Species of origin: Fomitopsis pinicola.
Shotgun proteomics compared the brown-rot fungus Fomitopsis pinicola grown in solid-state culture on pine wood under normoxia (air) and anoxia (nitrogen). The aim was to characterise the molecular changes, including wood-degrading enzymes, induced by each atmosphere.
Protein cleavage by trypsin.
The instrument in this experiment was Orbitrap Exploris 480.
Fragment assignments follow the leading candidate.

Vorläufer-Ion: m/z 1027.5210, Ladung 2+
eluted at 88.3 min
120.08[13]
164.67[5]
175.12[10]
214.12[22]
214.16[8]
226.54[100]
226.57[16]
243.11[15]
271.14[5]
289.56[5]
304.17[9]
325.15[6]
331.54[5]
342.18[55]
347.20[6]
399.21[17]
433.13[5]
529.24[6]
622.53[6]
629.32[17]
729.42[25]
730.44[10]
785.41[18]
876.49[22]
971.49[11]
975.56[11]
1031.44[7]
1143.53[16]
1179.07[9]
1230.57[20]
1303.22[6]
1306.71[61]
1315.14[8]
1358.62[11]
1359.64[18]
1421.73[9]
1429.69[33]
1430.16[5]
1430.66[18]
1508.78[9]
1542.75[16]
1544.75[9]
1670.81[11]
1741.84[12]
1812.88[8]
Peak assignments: {"y(1)": 175.12, "y(3)": 347.20, "y(7)": 729.42, "y(8)": 876.49, "y(9)": 975.56, "y(12)": 1306.71, "y(13)": 1421.73, "y(14)": 1508.78, "b(3)": 304.17, "b(6)-17": 529.24, "internal AGN": 243.11, "imm(F)": 120.08}
Best candidate: VGFAGNSDPSFVFPTAIATR
Est. probability: 90%
Other candidates: n/a
Modified residues: none
Chemical formula: C94H140N24O28
Calculated monoisotopic mass: 2053.0269 Da
Mass error: +0.3 ppm
Matched intensity: 28%
Order taken from the database: V1-F3, A4-N6, P9-F11, P14-I17, A18-T19
Likely interfering peptide: VNQIGTISESIQAAQLAQSDGWGVMVSHR (3+), giving b(2) 214.12, b(3) 342.18, y(3) 399.21, y(5) 629.32, y(7) 785.41, y(8) 971.49, y(10) 1143.53, y(11) 1230.57, y(12) 1358.62, y(14) 1542.75, y(15) 1670.81, y(16) 1741.84, y(17) 1812.88